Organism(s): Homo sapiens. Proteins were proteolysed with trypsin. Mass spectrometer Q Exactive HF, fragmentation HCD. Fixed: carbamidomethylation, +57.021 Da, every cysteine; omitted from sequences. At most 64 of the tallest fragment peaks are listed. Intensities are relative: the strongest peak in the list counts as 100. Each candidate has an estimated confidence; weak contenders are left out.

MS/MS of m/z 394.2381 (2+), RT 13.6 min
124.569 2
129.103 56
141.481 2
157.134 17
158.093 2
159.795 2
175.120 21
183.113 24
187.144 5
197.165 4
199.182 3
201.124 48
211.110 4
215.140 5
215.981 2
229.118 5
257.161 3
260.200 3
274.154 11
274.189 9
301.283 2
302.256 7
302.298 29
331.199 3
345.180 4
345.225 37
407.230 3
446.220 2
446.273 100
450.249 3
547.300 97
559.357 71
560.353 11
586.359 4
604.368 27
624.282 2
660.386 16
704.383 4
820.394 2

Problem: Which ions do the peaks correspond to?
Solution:
  158.093 y_1-NH3
  175.120 y_1
  187.144 internal IT-CO
  201.124 a_2
  211.110 b_2-H2O
  215.140 internal IT
  229.118 b_2
  257.161 y_2-NH3
  274.189 y_2
  345.225 y_3
  446.273 y_4
  559.357 y_5

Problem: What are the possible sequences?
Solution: EVITAVR
Confidence: firm, 99%

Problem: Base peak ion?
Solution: What appears at m/z 446.273 is y_4, namely the last 4 residues (TAVR), charge 1+.

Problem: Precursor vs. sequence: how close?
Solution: With a calculated m/z of 394.2373, the error comes to +2.1 ppm.

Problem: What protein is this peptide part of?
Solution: Collagen alpha-3(VI) chain (COL6A3, P12111), residues 507 to 513.